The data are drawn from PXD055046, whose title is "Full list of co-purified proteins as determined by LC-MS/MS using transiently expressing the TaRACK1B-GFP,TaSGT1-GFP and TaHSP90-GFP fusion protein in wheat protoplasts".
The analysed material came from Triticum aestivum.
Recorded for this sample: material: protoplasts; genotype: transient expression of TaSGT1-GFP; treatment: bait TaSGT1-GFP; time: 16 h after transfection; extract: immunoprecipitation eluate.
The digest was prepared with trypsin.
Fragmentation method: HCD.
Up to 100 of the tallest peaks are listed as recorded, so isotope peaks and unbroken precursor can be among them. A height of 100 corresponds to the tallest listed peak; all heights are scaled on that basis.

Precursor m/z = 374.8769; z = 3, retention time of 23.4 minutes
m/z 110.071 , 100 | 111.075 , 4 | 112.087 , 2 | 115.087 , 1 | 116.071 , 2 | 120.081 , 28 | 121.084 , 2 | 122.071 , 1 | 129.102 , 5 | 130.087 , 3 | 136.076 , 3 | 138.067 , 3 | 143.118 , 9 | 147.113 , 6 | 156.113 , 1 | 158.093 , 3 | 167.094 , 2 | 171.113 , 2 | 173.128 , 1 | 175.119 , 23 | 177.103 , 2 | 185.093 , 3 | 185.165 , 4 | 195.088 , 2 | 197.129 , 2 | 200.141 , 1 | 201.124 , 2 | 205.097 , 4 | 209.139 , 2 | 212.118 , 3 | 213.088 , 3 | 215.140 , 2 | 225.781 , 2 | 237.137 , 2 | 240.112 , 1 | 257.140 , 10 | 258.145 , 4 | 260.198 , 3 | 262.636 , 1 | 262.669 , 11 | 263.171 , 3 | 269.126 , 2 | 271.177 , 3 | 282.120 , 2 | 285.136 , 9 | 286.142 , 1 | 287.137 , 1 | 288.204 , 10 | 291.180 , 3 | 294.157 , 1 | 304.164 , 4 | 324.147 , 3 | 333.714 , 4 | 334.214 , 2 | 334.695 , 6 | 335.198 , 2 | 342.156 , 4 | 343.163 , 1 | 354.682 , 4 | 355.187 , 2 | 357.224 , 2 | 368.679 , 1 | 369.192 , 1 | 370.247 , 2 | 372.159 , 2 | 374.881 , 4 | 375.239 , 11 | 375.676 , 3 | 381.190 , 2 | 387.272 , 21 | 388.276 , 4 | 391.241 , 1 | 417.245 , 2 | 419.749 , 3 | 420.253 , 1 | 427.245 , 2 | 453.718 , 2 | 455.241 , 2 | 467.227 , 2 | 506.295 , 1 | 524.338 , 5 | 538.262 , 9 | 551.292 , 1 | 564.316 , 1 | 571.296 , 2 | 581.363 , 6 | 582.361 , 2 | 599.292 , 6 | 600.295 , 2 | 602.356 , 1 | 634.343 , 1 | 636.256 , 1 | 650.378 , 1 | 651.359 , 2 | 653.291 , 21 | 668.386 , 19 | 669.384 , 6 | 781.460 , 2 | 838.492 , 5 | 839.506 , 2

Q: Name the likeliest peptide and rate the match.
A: HFGLSGHVLR - 99%

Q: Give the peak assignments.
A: 175.12: y1 | 288.20: y2 | 387.27: y3 | 262.67: y4 2+ | 291.18: y5 2+ | 668.39: y6 | 334.70: y6 2+ | 391.24: y7 2+ | 838.49: y8 | 419.75: y8 2+ | 285.14: b2 | 342.16: b3 | 455.24: b4 | 599.29: b6 | 368.68: b7 2+ | 158.09: y1-NH3 | 271.18: y2-NH3 | 370.25: y3-NH3 | 650.38: y6-H2O | 651.36: y6-NH3 | 324.15: b3-H2O | 262.64: b5-H2O 2+ | 257.14: a2 | 427.25: a4 | 571.30: a6 | 374.88: precursor 3+ | 143.12: internal-GL-CO | 167.09: internal-GH-CO | 171.11: internal-GL | 173.13: internal-LS-CO | 177.10: internal-FG-CO | 195.09: internal-GH | 201.12: internal-LS | 205.10: internal-FG | 209.14: internal-HV-CO | 237.14: internal-HV | 258.15: internal-GLS | 282.12: internal-SGH | 294.16: internal-GHV | 381.19: internal-SGHV | 110.07: immonium H | 112.09: immonium R-NH3 | 120.08: immonium F | 111.08: immonium H isotope | 121.08: immonium F isotope | 263.17: y4 2+ isotope | 286.14: b2 isotope | 335.20: y6 2+ isotope | 343.16: b3 isotope | 388.28: y3 isotope | 420.25: y8 2+ isotope | 600.30: b6 isotope | 669.38: y6 isotope

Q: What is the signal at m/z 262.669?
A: The annotation at m/z 262.669 is y4 2+, which stands for the last 4 residues (HVLR), charge 2+.

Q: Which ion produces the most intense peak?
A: The ion at m/z 110.071 is immonium H, corresponding to the immonium ion of histidine.

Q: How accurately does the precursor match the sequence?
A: -0.5 ppm, based on a calculated m/z of 374.8771.